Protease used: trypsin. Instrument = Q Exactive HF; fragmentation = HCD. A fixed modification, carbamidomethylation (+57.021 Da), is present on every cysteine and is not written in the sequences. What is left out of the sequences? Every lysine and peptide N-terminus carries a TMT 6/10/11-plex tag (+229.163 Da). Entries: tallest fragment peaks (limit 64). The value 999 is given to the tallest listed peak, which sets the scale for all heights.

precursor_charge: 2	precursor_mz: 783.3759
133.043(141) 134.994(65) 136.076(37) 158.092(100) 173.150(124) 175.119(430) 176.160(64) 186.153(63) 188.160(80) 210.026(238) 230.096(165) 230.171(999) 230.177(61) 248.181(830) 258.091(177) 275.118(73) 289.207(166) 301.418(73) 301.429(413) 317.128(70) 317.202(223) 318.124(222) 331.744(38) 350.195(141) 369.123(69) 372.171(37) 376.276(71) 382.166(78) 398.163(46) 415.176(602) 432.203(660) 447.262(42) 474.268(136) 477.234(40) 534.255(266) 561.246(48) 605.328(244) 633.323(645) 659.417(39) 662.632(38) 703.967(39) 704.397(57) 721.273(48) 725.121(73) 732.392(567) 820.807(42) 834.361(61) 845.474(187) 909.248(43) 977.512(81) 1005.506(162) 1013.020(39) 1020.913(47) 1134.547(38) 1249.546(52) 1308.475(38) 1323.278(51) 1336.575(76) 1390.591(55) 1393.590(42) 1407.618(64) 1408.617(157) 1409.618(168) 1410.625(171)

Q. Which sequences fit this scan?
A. SCGVVLCEPCR, secure

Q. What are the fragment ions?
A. 175.119 y1; 432.203 y3; 561.246 y4; 721.273 y5; 834.361 y6; 1249.546 y10; 317.202 b1; 477.234 b2; 534.255 b3; 633.323 b4; 732.392 b5; 845.474 b6; 1005.506 b7; 1134.547 b8; 158.092 y1-NH3; 318.124 y2-NH3; 415.176 y3-NH3; 289.207 a1; 605.328 a4; 704.397 a5; 977.512 a7; 230.096 internal PC-CO; 258.091 internal PC; 317.128 internal CGV; 133.043 imm. C(cam); 230.171 whole tag